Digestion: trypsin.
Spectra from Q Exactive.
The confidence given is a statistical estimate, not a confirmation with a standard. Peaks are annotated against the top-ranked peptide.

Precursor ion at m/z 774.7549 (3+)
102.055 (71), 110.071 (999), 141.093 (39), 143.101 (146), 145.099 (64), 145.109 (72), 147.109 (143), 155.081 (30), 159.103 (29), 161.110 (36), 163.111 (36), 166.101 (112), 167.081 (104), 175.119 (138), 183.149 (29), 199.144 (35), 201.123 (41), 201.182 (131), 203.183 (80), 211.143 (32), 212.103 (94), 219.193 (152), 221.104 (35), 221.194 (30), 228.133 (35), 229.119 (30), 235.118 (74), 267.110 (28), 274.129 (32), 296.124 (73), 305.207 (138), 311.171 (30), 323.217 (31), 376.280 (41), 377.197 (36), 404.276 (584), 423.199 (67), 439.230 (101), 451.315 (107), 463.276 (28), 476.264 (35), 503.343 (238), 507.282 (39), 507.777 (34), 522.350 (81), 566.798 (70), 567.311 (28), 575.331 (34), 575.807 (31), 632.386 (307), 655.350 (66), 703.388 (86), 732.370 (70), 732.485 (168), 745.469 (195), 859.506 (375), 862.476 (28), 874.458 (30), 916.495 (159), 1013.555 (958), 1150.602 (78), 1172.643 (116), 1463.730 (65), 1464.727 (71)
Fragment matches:
y1 +R: 175.119
y3 +AM: 377.197
y4 +V: 476.264
y5 +V: 575.331
y6 +Q: 703.388
y9 +GGV: 916.495
y10 +P: 1013.555
y10++: 507.282
y11 +H: 1150.602
y11++: 575.807
y14 +PSE: 1463.730
y14++: 732.370
b1 +[+304.2054]-V: 404.276
b2 +V: 503.343
b3 +E: 632.386
b4 +I: 745.469
b5 +N: 859.506
b8 +PSE: 1172.643
b9++ +H: 655.350
b14++: 874.458
a1: 376.280
PG internal: 155.081
VV internal: 199.144
VE-CO internal: 201.123
NP internal: 212.103
IN internal: 228.133
VE internal: 229.119
HP internal: 235.118
PGGV internal: 311.171
immonium E: 102.055
immonium H: 110.071
y14 isotope: 1464.727
Putative IDs: {"[+304.2054]-VVEINPSEHPGGVQVVAMR": "99%"}
Elemental formula: C94[13C]7H168N29[15N]O30S | Calculated monoisotopic mass: 2321.2469 Da | Explained intensity: 69% | Source protein: Putative complement component c3 (C3.5, A0A3Q9U2V3) | Position in protein: 925-943 | Protein's organism: Ctenopharyngodon idella | Precursor neutral mass: 2321.243 Da | Residues the ladder does not order: P6-E8, G11-V13, A17-M18